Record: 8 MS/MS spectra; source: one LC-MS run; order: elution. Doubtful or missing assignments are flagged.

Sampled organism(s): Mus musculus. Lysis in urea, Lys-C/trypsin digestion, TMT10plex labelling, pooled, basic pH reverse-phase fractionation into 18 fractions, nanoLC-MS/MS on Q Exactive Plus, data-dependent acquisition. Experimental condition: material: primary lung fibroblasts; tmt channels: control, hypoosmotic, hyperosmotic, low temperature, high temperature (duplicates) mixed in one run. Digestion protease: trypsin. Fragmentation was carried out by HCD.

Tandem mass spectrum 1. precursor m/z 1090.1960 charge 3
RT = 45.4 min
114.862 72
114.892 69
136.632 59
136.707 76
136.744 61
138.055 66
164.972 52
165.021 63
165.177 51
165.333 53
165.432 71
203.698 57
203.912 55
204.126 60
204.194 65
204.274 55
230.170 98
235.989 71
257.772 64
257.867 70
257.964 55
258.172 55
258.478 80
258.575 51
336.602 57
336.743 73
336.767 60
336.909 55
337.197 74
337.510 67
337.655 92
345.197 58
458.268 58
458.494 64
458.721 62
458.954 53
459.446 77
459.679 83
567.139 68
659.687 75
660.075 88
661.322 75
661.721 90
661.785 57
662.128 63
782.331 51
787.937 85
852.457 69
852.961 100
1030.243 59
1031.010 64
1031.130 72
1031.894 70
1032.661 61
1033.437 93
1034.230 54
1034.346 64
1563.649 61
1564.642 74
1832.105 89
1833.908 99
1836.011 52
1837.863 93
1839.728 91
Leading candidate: (tmt)-DSPSSSEDREEDEPSSRPVTSQTASK(tmt) picked at isotope +2, 60%
Identified fragments: y13++ (787.937), y14++ (852.457), b1+ (345.197), b12+ (1563.649), b12++ (782.331), tag ion (230.170), y14++ M+1 (852.961), b12+ M+1 (1564.642)

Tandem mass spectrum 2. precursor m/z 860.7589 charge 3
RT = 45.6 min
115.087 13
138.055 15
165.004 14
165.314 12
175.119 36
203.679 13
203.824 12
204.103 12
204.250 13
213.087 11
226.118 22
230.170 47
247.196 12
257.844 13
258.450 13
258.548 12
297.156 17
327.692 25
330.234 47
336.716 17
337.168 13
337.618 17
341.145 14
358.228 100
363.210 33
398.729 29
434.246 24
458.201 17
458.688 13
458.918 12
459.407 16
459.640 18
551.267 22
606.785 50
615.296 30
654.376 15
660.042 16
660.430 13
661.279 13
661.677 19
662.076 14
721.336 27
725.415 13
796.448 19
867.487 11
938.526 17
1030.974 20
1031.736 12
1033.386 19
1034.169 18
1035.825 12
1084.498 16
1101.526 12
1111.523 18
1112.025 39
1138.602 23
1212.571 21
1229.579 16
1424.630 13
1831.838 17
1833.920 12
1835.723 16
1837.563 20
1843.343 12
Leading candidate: (tmt)-QPQAAAAAAEPDQPQGEETRER picked at isotope +1, 90%
Identified fragments: y1+ (175.119), y9+ (1101.526), y9++ (551.267), y10+ (1229.579), y10++ (615.296), y12++ (721.336), y21++ (1111.523), b1+ (358.228), b4+ (654.376), b5+ (725.415), b6+ (796.448), b7+ (867.487), b8+ (938.526), b10+ (1138.602), y5-NH3++ (337.168), y9-NH3+ (1084.498), y10-NH3++ (606.785), y12-NH3+ (1424.630), a1+ (330.234), internal PD (213.087), internal PQ (226.118), internal PQA (297.156), internal PDQ (341.145), tag ion (230.170), y21++ M+1 (1112.025)

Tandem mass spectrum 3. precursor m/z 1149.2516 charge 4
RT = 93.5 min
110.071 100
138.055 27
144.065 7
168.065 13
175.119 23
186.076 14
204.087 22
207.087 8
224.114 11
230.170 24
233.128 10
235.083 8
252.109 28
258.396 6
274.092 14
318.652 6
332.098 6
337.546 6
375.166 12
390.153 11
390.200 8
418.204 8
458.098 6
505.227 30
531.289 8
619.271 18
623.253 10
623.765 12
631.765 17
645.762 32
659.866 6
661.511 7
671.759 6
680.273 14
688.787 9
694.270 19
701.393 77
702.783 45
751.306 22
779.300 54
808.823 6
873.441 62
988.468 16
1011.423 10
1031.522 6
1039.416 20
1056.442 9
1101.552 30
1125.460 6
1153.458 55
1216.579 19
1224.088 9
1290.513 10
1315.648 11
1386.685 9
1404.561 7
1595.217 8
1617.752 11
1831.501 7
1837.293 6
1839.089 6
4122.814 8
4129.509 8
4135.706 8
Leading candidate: (tmt)-C(cam)DNC(cam)PYNHNPDQADTDK(tmt)NGEGDAC(cam)AVDIDGDGILNER picked at isotope +1, 85%; or (tmt)-C(cam)DNC(cam)PYNHNPDQADTDK(tmt)N(deam)GEGDAC(cam)AVDIDGDGILNER, 10%
Identified fragments, taking the likeliest candidate: y1+ (175.119), y3+ (418.204), y4+ (531.289), y6+ (701.393), y8+ (873.441), y9+ (988.468), y10+ (1101.552), y11+ (1216.579), y12+ (1315.648), y13+ (1386.685), y15+ (1617.752), y21++ (1224.088), y28++ (1595.217), b1+ (390.200), b2+ (505.227), b3+ (619.271), b4+ (779.300), b6+ (1039.416), b7+ (1153.458), b8+ (1290.513), b8++ (645.762), b9+ (1404.561), b9++ (702.783), b10++ (751.306), b11++ (808.823), b9-NH3++ (694.270), a6+ (1011.423), a7+ (1125.460), internal NH-CO (224.114), internal NH (252.109), internal PYN (375.166), imm. H (110.071), tag ion (230.170)

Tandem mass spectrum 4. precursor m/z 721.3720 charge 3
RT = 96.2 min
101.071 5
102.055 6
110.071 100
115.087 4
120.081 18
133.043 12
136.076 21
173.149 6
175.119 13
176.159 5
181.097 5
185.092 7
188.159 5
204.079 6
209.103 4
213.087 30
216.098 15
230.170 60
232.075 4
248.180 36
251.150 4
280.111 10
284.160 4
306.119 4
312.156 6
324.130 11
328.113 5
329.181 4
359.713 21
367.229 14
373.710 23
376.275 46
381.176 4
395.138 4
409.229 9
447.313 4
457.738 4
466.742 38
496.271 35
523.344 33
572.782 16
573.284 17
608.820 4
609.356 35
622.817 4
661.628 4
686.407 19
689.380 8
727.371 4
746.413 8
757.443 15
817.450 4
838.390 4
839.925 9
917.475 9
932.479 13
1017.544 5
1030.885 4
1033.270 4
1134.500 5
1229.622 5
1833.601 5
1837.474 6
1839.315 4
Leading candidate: (tmt)-HELHADPDVC(cam)AYFK(tmt) picked at isotope +2, 99%
Identified fragments: y1+ (376.275), y2+ (523.344), y3+ (686.407), y4+ (757.443), y5+ (917.475), b1+ (367.229), b2+ (496.271), b3+ (609.356), b4+ (746.413), b4++ (373.710), b5+ (817.450), b5++ (409.229), b6+ (932.479), b6++ (466.742), b8++ (572.782), b6-H2O++ (457.738), internal DP-CO (185.092), internal C(cam)A-CO (204.079), internal HA (209.103), internal DP (213.087), internal C(cam)A (232.075), internal LH (251.150), internal PDV (312.156), internal HAD (324.130), internal DPD (328.113), internal C(cam)AY (395.138), imm. E (102.055), imm. H (110.071), imm. F (120.081), imm. C(cam) (133.043), imm. Y (136.076), tag ion (230.170), b8++ M+1 (573.284)

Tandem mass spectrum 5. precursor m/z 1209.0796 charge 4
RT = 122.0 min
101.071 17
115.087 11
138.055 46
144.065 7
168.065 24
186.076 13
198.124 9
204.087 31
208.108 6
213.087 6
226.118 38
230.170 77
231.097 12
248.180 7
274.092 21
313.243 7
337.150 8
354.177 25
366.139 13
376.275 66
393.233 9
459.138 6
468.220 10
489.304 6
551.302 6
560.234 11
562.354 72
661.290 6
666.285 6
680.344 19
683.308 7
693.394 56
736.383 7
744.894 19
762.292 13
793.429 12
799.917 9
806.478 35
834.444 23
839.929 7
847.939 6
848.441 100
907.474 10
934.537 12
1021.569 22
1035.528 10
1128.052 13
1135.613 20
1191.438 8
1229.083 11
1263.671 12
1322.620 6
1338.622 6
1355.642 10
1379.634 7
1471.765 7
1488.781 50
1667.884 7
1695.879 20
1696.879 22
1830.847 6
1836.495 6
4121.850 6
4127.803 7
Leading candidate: (tmt)-YGTELNQGDMK(tmt)PPSYDSDEGN(deam)ETEVQPQQNSQLMWK(tmt) picked at isotope +1, 70%; or (tmt)-YGTELNQGDMK(tmt)PPSYDSDEGNETEVQPQQNSQLMWK(tmt) picked at isotope +2, 20%
Identified fragments, taking the likeliest candidate: y1+ (376.275), y2+ (562.354), y3+ (693.394), y4+ (806.478), y5+ (934.537), y6+ (1021.569), y7+ (1135.613), y8+ (1263.671), y10+ (1488.781), y10++ (744.894), b1+ (393.233), b3+ (551.302), b4+ (680.344), b5+ (793.429), b6+ (907.474), b7+ (1035.528), b10+ (1338.622), b11+ (1695.879), b11++ (848.441), b16++ (1128.052), b18++ (1229.083), b21++ (1379.634), y10-NH3+ (1471.765), y10-NH3++ (736.383), y11-H2O++ (799.917), b11-NH3++ (839.929), a11+ (1667.884), internal QP-CO (198.124), internal TE-H2O (213.087), internal QP (226.118), internal TE (231.097), internal QPQ (354.177), internal PQQN (468.220), internal MK(tmt) (489.304), internal PPSYD (560.234), internal PQQNSQ (683.308), imm. Q (101.071), tag ion (230.170), b11+ M+1 (1696.879)

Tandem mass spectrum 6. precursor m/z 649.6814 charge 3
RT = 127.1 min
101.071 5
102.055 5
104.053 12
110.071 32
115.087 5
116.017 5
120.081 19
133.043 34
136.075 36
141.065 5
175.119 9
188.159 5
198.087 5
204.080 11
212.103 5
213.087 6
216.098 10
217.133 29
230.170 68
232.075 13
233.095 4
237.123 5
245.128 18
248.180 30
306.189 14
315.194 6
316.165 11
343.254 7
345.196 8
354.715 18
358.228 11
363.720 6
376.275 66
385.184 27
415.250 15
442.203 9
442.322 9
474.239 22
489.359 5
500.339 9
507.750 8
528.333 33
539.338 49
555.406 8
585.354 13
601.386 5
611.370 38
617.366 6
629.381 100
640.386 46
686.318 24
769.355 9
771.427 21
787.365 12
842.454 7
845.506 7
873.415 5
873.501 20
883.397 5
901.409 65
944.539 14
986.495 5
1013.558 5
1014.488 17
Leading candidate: (tmt)-QGLTPFAC(cam)AMTYK(tmt) picked at isotope +1, 99%
Identified fragments: y1+ (376.275), y2+ (539.338), y3+ (640.386), y4+ (771.427), b1+ (358.228), b2+ (415.250), b3+ (528.333), b4+ (629.381), b6+ (873.501), b7+ (944.539), b4-H2O+ (611.370), a3+ (500.339), a4+ (601.386), a6+ (845.506), internal AC(cam)-CO (204.080), internal PF-CO (217.133), internal AC(cam) (232.075), internal MT (233.095), internal PF (245.128), internal PFA (316.165), imm. Q (101.071), imm. M (104.053), imm. F (120.081), imm. C(cam) (133.043), imm. Y (136.075), tag ion (230.170)

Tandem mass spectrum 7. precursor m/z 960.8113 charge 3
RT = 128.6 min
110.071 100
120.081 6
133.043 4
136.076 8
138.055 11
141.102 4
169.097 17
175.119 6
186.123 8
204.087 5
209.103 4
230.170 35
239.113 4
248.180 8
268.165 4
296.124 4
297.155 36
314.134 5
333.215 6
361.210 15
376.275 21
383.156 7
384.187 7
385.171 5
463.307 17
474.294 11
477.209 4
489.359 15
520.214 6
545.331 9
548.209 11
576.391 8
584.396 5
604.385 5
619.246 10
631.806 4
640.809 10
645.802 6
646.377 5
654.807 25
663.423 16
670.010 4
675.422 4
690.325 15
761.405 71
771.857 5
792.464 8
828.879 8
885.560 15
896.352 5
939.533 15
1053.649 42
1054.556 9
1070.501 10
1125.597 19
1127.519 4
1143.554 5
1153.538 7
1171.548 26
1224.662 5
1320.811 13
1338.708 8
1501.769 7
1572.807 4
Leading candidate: (tmt)-MIATDPD(-h2o)DTHAYNVADFESLSK(tmt), 45%; or (tmt)-MIATDPDD(-h2o)THAYNVADFESLSK(tmt), 45%
Identified fragments, taking the likeliest candidate: y1+ (376.275), y2+ (463.307), y3+ (576.391), y4+ (663.423), y5+ (792.464), y6+ (939.533), y7+ (1054.556), y8+ (1125.597), y9+ (1224.662), y10+ (1338.708), y11+ (1501.769), y12+ (1572.807), b1+ (361.210), b2+ (474.294), b3+ (545.331), b4+ (646.377), b5+ (761.405), b8+ (1070.501), b9+ (1171.548), b10++ (654.807), b11++ (690.325), b12++ (771.857), b13++ (828.879), b9-H2O+ (1153.538), b10-H2O++ (645.802), a1+ (333.215), a9+ (1143.554), internal HA (209.103), internal TH (239.113), internal TDP-H2O (296.124), internal TDP (314.134), internal ATDP (385.171), internal PD(-h2o)DTH (548.209), internal PD(-h2o)DTHA (619.246), imm. H (110.071), imm. F (120.081), imm. Y (136.076), tag ion (230.170)

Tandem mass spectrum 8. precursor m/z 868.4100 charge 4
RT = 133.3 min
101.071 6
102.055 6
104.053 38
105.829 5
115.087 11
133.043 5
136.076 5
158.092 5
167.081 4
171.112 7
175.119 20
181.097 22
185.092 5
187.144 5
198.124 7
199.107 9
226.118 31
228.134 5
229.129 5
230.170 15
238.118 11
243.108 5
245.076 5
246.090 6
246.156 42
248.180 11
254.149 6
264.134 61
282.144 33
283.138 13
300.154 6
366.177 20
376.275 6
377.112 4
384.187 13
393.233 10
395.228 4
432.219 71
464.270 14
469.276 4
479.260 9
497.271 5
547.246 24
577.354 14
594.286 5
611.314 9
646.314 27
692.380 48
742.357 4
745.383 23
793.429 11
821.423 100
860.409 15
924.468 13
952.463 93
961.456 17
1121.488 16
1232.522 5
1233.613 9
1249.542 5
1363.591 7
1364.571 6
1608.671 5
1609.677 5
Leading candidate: (tmt)-YALDEMPTTLPQGTINMNQC(cam)TDVVDGEAR picked at isotope +2, 50%; or (tmt)-YALDEMPTTLPQGTINMN(deam)QC(cam)TDVVDGEAR picked at isotope +1, 15%; or (tmt)-YALDEMPTTLPQ(deam)GTINMNQC(cam)TDVVDGEAR picked at isotope +1, 15%; or (tmt)-YALDEMPTTLPQGTIN(deam)MNQC(cam)TDVVDGEAR picked at isotope +1, 15%
Identified fragments, taking the likeliest candidate: y1+ (175.119), y2+ (246.156), y4+ (432.219), y5+ (547.246), y6+ (646.314), y7+ (745.383), y8+ (860.409), y9+ (961.456), y10+ (1121.488), y11+ (1249.542), y12+ (1363.591), y14+ (1608.671), b1+ (393.233), b2+ (464.270), b3+ (577.354), b4+ (692.380), b5+ (821.423), b6+ (952.463), y1-NH3+ (158.092), y2-NH3+ (229.129), y11-NH3+ (1232.522), a5+ (793.429), a6+ (924.468), internal PT-CO (171.112), internal PT-H2O (181.097), internal PQ-CO (198.124), internal PT (199.107), internal PQ (226.118), internal IN (228.134), internal NQ (243.108), internal DE (245.076), internal NM (246.090), internal PQG (283.138), internal ALD (300.154), internal C(cam)TD (377.112), internal PQGT (384.187), internal PQGTI (497.271), internal PQGTIN (611.314), imm. Q (101.071), imm. E (102.055), imm. M (104.053), imm. C(cam) (133.043), imm. Y (136.076), tag ion (230.170), y14+ M+1 (1609.677)